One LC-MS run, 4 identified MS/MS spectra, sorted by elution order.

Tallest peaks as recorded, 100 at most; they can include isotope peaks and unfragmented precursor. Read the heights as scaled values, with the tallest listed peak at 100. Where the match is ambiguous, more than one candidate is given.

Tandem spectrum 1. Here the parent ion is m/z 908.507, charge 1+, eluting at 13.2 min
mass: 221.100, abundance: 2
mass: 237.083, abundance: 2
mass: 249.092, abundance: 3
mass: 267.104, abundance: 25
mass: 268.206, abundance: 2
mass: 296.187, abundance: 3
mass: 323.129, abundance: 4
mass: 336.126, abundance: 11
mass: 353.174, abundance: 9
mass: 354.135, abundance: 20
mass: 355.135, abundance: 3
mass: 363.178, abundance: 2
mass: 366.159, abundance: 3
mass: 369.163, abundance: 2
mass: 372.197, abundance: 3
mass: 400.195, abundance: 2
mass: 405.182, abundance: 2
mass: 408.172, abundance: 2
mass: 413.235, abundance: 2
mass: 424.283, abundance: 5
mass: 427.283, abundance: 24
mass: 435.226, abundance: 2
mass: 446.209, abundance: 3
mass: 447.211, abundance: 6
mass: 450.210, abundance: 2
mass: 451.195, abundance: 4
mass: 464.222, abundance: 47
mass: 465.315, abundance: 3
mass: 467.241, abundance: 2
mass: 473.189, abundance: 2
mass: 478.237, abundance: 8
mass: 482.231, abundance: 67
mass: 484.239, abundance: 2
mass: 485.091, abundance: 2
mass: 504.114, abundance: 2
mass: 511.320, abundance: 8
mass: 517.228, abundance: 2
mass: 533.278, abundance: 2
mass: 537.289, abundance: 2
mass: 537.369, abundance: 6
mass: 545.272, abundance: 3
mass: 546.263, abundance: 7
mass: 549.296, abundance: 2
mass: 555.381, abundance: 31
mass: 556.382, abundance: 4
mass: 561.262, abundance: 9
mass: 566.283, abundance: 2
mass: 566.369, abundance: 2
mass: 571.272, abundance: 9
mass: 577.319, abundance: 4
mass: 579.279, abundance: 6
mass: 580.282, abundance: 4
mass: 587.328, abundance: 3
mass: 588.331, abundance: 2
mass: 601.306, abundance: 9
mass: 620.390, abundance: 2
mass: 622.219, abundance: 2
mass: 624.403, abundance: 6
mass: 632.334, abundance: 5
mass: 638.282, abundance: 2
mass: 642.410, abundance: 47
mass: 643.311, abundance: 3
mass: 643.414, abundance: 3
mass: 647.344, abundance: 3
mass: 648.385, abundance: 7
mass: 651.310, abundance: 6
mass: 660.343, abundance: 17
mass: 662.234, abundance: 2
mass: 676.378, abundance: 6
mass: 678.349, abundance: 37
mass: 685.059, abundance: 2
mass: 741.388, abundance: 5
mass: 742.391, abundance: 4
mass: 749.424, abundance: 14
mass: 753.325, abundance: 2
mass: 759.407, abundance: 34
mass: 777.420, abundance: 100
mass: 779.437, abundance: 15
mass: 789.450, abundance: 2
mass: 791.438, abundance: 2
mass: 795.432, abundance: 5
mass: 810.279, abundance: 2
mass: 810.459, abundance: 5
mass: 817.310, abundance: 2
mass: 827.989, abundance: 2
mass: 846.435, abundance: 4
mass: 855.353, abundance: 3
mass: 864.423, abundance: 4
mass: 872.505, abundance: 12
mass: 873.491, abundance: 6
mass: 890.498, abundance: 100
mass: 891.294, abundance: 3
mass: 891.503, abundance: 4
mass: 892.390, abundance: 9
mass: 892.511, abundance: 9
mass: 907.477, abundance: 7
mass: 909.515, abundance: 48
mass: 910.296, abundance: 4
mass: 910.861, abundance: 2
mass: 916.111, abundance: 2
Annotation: y4 at 427.283; y5 +K at 555.381; y6 +S at 642.410; b2 +EH at 267.104; b3 +S at 354.135; b4 +K at 482.231; b5 +P at 579.279; b6 +V at 678.349; b7 +V at 777.420; y6-H2O at 624.403; b4-H2O at 464.222; b5-H2O at 561.262; b6-H2O at 660.343; b7-H2O at 759.407; a7 at 749.424; precursor-H2O at 890.498; int. KPVV at 424.283; b3 13C at 355.135; y5 13C at 556.382; b5 13C at 580.282; y6 13C at 643.414; precursor-H2O 13C at 891.503
Sequence: EHSKPVVL (0.99)
Formula: C41H69N11O12
Explained intensity: 63%
Backbone bonds with an ion: 6 of 7
Species: Homo sapiens
Observed mass: 907.500 Da

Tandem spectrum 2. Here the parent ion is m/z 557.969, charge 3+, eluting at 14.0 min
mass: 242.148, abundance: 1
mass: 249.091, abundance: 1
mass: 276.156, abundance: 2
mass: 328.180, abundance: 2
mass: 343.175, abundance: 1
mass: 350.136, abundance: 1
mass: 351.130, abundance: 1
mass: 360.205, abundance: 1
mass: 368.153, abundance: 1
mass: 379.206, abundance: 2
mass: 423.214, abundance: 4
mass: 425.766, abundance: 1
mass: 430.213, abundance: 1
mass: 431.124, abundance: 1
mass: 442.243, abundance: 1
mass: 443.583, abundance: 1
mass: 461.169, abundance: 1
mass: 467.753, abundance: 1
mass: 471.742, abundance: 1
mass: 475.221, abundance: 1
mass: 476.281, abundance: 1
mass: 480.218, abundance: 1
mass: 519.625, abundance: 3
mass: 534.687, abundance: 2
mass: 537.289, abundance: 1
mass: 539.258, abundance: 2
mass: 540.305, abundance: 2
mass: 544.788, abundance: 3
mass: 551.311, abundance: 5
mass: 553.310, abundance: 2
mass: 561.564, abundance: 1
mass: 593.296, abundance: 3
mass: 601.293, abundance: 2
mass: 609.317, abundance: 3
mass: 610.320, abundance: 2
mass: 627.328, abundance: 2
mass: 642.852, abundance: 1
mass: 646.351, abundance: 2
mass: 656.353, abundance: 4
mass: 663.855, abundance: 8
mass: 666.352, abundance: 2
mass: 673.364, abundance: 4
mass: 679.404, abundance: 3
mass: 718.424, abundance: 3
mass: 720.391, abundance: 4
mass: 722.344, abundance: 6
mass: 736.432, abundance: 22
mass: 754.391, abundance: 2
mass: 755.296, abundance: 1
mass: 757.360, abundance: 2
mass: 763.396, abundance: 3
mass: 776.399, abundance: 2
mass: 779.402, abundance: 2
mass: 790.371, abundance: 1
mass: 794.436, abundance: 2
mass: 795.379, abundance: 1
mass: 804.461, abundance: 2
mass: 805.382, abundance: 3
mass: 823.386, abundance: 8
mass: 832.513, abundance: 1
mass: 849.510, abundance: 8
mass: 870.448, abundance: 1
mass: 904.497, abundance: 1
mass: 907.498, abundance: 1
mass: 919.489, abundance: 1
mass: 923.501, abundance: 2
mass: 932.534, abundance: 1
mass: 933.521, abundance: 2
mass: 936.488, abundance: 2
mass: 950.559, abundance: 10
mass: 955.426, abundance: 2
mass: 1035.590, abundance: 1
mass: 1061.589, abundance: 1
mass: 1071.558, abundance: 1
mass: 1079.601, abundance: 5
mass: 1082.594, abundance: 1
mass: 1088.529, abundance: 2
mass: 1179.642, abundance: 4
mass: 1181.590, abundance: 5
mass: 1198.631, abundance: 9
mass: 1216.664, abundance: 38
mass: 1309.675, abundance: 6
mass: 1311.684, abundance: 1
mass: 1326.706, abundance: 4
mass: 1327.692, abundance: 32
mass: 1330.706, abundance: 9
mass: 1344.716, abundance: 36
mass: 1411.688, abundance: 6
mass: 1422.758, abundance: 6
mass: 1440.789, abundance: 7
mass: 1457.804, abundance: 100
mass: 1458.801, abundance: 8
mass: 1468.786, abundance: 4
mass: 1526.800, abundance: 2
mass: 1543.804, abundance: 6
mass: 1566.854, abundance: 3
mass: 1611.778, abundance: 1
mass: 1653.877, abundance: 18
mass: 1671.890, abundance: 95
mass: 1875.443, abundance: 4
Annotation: y2 +EK at 276.156; y3 +F at 423.214; y4 +K at 551.311; y5 +K at 679.404; y6 +G at 736.432; y7 +I at 849.510; y8 +T at 950.559; y9 +E at 1079.601; y9^2+ at 540.305; y10 +H at 1216.664; y11 +Q at 1344.716; y12 +I at 1457.804; y13^3+ +V at 519.625; b3 +DVI at 328.180; b5 +QH at 593.296; b6 +E at 722.344; b7 +T at 823.386; b8 +I at 936.488; b13^2+ at 763.396; y6-H2O at 718.424; y6-NH3^2+ at 360.205; y8-H2O at 932.534; y8-NH3 at 933.521; y9-H2O at 1061.589; y10-H2O at 1198.631; y11-H2O at 1326.706; y11-NH3 at 1327.692; y11-H2O^2+ at 663.855; y12-NH3 at 1440.789; y12-H2O^2+ at 720.391; b7-H2O at 805.382; b13-H2O^2+ at 754.391; precursor at 1671.890; int. IQ at 242.148; int. HET at 368.153; int. IQH at 379.206; y12 13C at 1458.801
Sequence: DVIQHETIGKKFEK (0.99)
Formula: C75H122N20O23
Explained intensity: 75%
Backbone bonds with an ion: 13 of 13
Species: Homo sapiens
Observed mass: 1670.885 Da

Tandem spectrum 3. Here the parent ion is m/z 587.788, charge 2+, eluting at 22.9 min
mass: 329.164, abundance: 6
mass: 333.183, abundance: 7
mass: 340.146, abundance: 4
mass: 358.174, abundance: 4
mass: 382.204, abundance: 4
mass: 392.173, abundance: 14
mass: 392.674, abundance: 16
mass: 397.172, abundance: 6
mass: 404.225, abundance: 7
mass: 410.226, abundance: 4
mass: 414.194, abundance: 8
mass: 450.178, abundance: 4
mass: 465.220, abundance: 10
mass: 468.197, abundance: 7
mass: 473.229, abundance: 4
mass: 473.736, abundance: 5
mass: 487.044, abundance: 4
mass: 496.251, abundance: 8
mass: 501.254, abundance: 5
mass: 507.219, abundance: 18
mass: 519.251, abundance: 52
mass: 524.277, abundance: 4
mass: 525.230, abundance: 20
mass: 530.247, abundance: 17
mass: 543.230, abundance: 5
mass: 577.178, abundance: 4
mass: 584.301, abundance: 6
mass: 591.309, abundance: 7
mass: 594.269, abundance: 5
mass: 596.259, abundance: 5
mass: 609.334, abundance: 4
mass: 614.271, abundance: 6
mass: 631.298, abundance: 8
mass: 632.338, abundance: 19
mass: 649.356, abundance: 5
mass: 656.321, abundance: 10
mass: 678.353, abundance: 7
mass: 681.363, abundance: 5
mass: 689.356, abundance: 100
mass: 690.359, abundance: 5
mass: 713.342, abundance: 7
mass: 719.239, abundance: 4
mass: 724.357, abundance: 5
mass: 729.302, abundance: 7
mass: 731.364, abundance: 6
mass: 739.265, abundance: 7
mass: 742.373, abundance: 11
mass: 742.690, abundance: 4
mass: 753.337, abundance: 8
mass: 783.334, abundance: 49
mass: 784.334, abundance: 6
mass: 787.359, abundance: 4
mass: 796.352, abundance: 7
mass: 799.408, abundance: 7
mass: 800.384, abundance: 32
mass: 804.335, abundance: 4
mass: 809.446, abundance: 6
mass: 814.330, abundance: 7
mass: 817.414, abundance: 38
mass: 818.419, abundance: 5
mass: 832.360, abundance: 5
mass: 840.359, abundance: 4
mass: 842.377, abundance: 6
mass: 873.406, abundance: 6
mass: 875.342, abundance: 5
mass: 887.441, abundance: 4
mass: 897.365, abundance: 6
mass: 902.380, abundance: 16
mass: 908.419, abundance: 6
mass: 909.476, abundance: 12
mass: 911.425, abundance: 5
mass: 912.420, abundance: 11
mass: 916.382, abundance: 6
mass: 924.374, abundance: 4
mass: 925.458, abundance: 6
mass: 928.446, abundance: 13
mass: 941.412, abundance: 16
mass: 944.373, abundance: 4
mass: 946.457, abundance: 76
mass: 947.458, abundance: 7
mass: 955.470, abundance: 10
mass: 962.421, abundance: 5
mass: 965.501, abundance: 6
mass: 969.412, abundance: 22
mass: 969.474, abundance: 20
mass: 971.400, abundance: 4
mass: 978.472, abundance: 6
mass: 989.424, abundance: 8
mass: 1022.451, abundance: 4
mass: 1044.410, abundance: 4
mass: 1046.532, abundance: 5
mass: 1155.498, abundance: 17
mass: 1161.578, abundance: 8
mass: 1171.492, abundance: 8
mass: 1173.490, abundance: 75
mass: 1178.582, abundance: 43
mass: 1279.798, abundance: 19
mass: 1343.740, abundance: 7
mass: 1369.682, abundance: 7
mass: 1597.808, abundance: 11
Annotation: y2 +KW at 333.183; y3 +A at 404.225; y4 +D at 519.251; y5 +I at 632.338; y6 +G at 689.356; y7 +Q at 817.414; y8 +E at 946.457; y8^2+ at 473.736; b5 at 543.230; b6 +I at 656.321; b8 +DA at 842.377; y7-H2O at 799.408; y7-NH3 at 800.384; y8-H2O at 928.446; y8-NH3^2+ at 465.220; b3-H2O at 340.146; b4-H2O at 468.197; b5-H2O at 525.230; b7-H2O at 753.337; int. VEQG at 414.194; y6 13C at 690.359; y7 13C at 818.419; y8 13C at 947.458
Sequence: EVEQGIDAKW (0.99)
Formula: C52H79N13O18
Explained intensity: 39%
Backbone bonds with an ion: 7 of 9
Species: Homo sapiens
Observed mass: 1173.561 Da

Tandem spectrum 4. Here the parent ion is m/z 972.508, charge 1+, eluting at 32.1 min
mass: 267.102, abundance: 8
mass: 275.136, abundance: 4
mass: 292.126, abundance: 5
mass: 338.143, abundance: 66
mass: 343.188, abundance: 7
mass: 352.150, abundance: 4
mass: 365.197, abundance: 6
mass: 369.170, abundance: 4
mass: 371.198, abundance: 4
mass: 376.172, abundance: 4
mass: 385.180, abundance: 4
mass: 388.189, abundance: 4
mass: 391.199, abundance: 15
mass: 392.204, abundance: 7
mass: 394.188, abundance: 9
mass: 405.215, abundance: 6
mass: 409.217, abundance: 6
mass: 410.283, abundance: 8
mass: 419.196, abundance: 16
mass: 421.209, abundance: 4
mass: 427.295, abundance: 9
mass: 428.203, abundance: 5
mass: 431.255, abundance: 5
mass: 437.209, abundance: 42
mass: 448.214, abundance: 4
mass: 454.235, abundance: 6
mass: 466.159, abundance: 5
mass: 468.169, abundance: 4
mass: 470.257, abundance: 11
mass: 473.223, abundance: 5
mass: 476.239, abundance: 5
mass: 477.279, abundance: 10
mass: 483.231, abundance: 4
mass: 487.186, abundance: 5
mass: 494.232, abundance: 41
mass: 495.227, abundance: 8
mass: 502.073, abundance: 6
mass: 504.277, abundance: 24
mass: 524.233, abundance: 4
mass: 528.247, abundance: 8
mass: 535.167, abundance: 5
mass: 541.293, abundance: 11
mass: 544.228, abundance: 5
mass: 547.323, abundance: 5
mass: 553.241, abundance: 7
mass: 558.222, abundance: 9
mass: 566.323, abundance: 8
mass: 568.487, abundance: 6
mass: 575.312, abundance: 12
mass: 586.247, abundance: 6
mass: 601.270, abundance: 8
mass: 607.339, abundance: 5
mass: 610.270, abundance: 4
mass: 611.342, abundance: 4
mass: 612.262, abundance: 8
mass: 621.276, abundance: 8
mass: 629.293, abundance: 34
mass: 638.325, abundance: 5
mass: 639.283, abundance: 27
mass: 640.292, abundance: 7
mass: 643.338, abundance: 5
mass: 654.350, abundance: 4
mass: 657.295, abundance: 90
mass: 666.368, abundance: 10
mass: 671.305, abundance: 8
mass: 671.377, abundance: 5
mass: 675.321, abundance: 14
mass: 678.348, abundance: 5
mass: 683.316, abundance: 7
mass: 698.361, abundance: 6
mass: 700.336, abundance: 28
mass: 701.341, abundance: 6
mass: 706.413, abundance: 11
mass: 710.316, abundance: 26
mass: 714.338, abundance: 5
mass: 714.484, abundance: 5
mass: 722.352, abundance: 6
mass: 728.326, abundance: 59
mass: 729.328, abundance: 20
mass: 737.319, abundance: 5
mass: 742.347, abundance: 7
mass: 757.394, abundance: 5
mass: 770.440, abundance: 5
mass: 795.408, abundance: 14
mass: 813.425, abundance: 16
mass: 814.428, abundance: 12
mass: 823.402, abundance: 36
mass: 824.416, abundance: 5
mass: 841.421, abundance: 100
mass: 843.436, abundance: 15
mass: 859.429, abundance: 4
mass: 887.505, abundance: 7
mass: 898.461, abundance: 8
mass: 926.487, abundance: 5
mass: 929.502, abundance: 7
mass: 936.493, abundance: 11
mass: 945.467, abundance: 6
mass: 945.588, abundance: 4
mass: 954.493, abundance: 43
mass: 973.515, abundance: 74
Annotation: y7 at 706.413; b2 +EH at 267.102; b3 +A at 338.143; b4 +V at 437.209; b5 +G at 494.232; b6 +Y at 657.295; b7 +A at 728.326; b8 +L at 841.421; b4-H2O at 419.196; b6-H2O at 639.283; b7-H2O at 710.316; b8-H2O at 823.402; a4 at 409.217; a6 at 629.293; a7 at 700.336; a8 at 813.425; precursor-H2O at 954.493; int. GYA at 292.126; int. AVGY at 391.199; int. GYAL at 405.215; int. AVGY 13C at 392.204; b5 13C at 495.227; b6-H2O 13C at 640.292; a7 13C at 701.341; b7 13C at 729.328; a8 13C at 814.428; b8-H2O 13C at 824.416
Sequence: EHAVGYALL (0.99)
Formula: C45H69N11O13
Explained intensity: 57%
Backbone bonds with an ion: 7 of 8
Species: Homo sapiens
Observed mass: 971.501 Da

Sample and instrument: Organism: Homo sapiens. Recorded for this sample: material: pleural effusion cells; clinical group: epithelioid malignant pleural mesothelioma; extract: HLA class I peptides (W6/32 immunoprecipitation). Data were acquired on peptides that had not been treated with a protease. Recorded on Bruker Daltonics timsTOF series.